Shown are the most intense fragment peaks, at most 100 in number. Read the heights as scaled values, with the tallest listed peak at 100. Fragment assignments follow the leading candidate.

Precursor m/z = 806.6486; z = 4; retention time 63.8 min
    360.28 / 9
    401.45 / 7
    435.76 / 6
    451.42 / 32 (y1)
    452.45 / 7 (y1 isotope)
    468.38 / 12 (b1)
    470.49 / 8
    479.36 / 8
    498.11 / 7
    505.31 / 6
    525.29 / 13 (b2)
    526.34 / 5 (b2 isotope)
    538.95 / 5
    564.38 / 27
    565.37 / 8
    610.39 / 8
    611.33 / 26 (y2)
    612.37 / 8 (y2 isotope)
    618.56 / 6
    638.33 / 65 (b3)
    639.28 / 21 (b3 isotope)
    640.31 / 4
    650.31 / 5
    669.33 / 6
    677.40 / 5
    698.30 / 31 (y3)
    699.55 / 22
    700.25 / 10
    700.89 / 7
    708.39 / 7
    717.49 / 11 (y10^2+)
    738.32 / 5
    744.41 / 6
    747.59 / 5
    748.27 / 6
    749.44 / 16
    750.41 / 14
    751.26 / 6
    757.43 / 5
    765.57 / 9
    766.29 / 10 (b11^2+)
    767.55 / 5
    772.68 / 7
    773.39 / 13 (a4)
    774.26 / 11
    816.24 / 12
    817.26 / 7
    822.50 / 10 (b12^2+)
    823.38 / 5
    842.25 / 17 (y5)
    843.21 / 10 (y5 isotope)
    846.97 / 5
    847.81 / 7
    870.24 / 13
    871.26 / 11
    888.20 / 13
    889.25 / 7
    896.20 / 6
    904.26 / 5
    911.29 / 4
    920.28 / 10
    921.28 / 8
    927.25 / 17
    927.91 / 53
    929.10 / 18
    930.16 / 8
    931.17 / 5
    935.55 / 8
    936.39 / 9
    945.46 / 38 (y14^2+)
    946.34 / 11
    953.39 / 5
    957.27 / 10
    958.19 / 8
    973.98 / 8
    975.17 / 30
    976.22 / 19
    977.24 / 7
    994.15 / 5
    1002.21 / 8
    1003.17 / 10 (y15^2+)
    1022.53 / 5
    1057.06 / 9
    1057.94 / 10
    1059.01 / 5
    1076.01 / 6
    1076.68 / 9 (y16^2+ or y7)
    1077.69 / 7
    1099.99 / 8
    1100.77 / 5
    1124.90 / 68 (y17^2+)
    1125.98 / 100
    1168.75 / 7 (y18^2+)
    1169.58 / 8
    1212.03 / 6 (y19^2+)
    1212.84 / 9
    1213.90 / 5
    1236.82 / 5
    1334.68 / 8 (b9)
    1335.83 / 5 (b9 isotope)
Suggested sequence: (+304.21)-YGLYSSPFDPVLFDLEM(+15.99)SGSSC(+57.02)K(+304.21) 99%
Theoretical neutral mass: 3222.5715 Da
Error: -1.9 ppm
Intensity explained: 36%
Protein: Dual E2 ubiquitin-conjugating enzyme/E3 ubiquitin-protein ligase BIRC6 (Birc6, A0A0G2JZ53)
Neutral mass: 3222.565 Da
Residues the ladder does not order: P7-F8, P10-V11, D14-S18, G19-S20

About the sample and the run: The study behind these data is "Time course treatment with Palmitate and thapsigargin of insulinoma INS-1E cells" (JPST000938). Taxonomy: Rattus rattus. Sample details: material: INS-1E insulinoma cells; strain: INS-1E. The sample was digested using trypsin. MS2 spectra: CID, acquired on LTQ Orbitrap Velos. MS2 resolution: low (0.5 m/z tolerance).